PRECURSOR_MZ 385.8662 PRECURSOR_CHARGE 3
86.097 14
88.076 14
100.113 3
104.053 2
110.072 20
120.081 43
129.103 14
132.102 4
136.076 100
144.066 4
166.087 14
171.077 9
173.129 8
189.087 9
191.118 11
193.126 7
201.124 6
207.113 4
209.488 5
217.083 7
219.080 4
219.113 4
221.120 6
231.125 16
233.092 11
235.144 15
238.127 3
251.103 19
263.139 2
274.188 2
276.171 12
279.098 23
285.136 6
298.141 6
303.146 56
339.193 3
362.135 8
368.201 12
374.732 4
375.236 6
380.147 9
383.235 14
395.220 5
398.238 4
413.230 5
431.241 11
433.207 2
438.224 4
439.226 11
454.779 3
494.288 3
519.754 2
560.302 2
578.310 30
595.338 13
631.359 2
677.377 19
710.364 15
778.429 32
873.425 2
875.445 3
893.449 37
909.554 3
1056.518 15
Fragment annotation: 166.087: y(1)+, 303.146: y(2)+, 431.241: y(3)+, 578.310: y(4)+, 677.377: y(5)+, 339.193: y(5)++, 778.429: y(6)+, 893.449: y(7)+, 1056.518: y(8)+, 263.139: b(2)+, 285.136: y(2)-H2O+, 413.230: y(3)-H2O+, 560.302: y(4)-H2O+, 875.445: y(7)-H2O+, 438.224: y(7)-H2O++, 519.754: y(8)-H2O++, 235.144: a(2)+, 173.129: internal TV-CO, 189.087: internal DT-CO, 201.124: internal TV, 217.083: internal DT, 251.103: internal YD-CO, 276.171: internal FK, 279.098: internal YD, 362.135: internal YDT-H2O, 380.147: internal YDT, 110.072: H immonium, 120.081: F immonium, 136.076: Y immonium
Hits:
  VYDTVFKHF (prob. 99%)
Modifications: none
Precursor error: +0.6 ppm
Cleavages seen: 8 of 8
Protein: Nuclear body protein SP140-like protein (SP140L, Q9H930)
Residues: 49-57
Residues the ladder does not order: none

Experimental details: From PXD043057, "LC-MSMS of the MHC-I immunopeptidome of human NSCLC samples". The specimen is from Homo sapiens. Conditions of this sample: material: lung tumor tissue; clinical group: non-small cell lung carcinoma; extract: MHC class I immunoprecipitation (W6/32), eluted peptides. There was no protease digestion in this experiment. Instrument: orbitrap.